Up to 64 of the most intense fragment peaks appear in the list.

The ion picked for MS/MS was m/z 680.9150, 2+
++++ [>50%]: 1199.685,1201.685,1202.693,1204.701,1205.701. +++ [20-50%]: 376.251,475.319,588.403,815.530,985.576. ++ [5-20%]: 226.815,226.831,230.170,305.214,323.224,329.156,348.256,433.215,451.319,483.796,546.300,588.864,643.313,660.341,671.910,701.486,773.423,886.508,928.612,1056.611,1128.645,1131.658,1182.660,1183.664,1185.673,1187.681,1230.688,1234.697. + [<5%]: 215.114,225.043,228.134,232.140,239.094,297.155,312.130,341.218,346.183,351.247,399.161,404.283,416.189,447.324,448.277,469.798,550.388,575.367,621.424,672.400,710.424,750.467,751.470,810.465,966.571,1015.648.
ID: [TMTpro]-AVLLNLSNGR, very high, 99%
Modifications: a TMTpro tag on the N-terminus | Error: -0.3 ppm | Cleavages seen: 8 of 9 | Organism: Bdellovibrio bacteriovorus
Interpreted peaks:
b_3 588.403
b_1 376.251
b_2 475.319
b_5 815.530
y_9 985.576
b_4 701.486
y_8 886.508
y_7 773.423
y_6 660.341
a_1 348.256
intact tag 305.214
y_4 433.215
y_6-NH3 643.313
p-H2O^2 671.910
b_6 928.612
y_3-NH3 329.156
y_5 546.300
p-NH3^2 672.400
internal LLN 341.218
y_4-NH3 416.189
y_3 346.183
a_2 447.324
b_7 1015.648
y_2-NH3 215.114
y_2 232.140

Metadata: Biological source: Bdellovibrio bacteriovorus HD100. Experimental condition: strain: HD100 and K-12 MG1655; material: cell pellet; genotype: wild type; medium: Ca/HEPES buffer. Digest: trypsin. Source instrument: Orbitrap Fusion Lumos.